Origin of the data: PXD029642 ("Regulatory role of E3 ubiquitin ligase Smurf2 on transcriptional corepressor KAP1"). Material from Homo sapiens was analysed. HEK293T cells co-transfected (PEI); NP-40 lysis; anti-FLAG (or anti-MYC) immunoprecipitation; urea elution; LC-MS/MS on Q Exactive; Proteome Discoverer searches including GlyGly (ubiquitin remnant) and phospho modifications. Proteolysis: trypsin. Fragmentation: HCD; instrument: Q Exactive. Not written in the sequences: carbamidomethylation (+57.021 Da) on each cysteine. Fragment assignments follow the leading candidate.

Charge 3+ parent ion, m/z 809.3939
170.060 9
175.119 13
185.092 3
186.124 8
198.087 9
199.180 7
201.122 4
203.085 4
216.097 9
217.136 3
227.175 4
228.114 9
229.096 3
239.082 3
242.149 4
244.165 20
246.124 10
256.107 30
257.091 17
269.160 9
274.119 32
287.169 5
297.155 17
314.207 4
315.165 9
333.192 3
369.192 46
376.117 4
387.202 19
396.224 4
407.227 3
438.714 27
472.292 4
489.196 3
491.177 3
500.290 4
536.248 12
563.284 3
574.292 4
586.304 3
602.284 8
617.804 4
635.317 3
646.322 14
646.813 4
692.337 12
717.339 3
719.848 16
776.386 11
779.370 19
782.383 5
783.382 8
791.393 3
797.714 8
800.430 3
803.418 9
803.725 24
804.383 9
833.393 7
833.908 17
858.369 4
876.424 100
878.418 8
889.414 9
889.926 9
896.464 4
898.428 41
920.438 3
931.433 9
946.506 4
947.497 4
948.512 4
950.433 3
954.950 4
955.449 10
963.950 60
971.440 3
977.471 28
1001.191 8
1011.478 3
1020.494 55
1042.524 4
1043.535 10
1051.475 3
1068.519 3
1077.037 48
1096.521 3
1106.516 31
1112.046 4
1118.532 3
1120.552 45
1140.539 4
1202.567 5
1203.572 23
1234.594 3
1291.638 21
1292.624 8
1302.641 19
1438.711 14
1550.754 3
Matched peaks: {"876.424": "y8", "963.950": "y17²⁺", "1020.494": "y18²⁺", "1077.037": "y19²⁺", "369.192": "b3-H2O", "1120.552": "y20²⁺", "898.428": "y16²⁺", "274.119": "b2", "1106.516": "y10", "256.107": "b2-H2O", "977.471": "y9", "438.714": "y8²⁺", "803.725": "precursor-NH3³⁺", "1291.638": "y12", "387.202": "b3", "1302.641": "b11-H2O", "779.370": "y7", "833.908": "y15²⁺", "297.155": "int GKE-H2O", "719.848": "y13²⁺", "646.322": "y12²⁺", "1438.711": "y13", "175.119": "y1", "536.248": "y4", "692.337": "y6", "776.386": "y14²⁺", "246.124": "a2", "955.449": "y17-NH3²⁺", "889.414": "y16-H2O²⁺", "889.926": "y16-NH3²⁺", "315.165": "int GKE", "186.124": "int GK", "199.180": "int LL-CO", "314.207": "int SLL", "376.117": "int MED", "201.122": "int SL", "617.804": "y11²⁺", "227.175": "int LL", "1112.046": "y20-NH3²⁺", "472.292": "a4", "954.950": "y17-H2O²⁺", "500.290": "b4", "333.192": "int FGK", "635.317": "y5", "1234.594": "y11", "1068.519": "y19-NH3²⁺", "185.092": "int PS", "1011.478": "y18-H2O²⁺", "1550.754": "b13"}
Proposed peptide: WSLLMEDIFGKETPSGVTMER
Estimated confidence: very high
Precursor mass error: -2.4 ppm; Matched intensity: 74%; Backbone bonds with an ion: 18 of 20; Protein match: Zinc finger protein 317 (ZNF317, Q96PQ6); Observed mass: 2425.160 Da; Order not shown by the fragments: T18-E20